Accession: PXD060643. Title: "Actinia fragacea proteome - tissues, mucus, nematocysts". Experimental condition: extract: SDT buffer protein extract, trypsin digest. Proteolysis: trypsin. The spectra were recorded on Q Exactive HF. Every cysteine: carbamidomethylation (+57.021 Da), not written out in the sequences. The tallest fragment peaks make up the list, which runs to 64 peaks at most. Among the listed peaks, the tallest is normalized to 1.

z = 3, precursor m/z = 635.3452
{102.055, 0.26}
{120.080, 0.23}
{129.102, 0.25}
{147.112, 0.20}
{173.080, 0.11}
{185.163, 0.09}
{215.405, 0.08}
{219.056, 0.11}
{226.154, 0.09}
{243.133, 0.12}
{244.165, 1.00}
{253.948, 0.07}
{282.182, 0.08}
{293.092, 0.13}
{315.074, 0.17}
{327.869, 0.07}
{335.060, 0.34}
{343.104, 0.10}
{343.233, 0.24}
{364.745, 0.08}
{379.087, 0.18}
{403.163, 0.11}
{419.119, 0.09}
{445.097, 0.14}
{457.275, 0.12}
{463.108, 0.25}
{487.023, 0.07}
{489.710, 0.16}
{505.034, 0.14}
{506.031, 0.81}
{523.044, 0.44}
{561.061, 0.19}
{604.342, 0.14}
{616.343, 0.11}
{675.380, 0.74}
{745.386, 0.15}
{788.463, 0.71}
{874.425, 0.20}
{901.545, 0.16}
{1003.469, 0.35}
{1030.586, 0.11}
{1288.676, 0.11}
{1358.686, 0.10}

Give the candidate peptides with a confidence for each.
1. KGTGIFAILEEECIVPK [0.99]

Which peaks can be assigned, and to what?
m/z 102.06: imm(E)
m/z 120.08: imm(F)
m/z 129.10: y(1)-H2O
m/z 147.11: y(1)
m/z 226.15: y(2)-H2O
m/z 243.13: LE internal
m/z 244.17: y(2)
m/z 343.23: y(3)
m/z 403.16: ECI internal
m/z 419.12: EEC internal
m/z 457.28: b(5)
m/z 604.34: b(6)
m/z 616.34: y(5)
m/z 675.38: b(7)
m/z 745.39: y(6)
m/z 788.46: b(8)
m/z 874.43: y(7)
m/z 901.55: b(9)
m/z 1003.47: y(8)
m/z 1030.59: b(10)
m/z 1288.68: b(12)

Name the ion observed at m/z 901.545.
At m/z 901.545: b(9), corresponding to the first 9 residues (KGTGIFAIL), charge 1+.

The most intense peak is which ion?
At m/z 244.165: y(2), corresponding to the last 2 residues (PK), charge 1+.